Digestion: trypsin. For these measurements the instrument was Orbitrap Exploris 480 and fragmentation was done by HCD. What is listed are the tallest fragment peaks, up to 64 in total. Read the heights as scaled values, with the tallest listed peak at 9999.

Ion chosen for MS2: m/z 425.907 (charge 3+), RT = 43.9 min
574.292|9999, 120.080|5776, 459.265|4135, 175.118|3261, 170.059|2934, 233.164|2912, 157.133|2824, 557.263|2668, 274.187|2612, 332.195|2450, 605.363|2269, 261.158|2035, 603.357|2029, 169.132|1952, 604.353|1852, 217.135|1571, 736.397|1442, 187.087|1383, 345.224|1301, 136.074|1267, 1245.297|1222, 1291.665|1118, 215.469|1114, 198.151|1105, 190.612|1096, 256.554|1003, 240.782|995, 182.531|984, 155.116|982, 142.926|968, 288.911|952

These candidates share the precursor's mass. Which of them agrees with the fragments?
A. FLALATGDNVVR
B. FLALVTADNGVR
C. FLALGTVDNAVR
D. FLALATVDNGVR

FLALGTVDNAVR (C). The counts of b and y ions that match are 4 for A, 4 for B, 7 for C and 4 for D.

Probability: 0.99
Fragment assignments:
ion	m/z
y5	574.292
imm F	120.080
y4	459.265
y1	175.118
a2	233.164
y5-NH3	557.263
y2	274.187
b3	332.195
b2	261.158
y3	345.224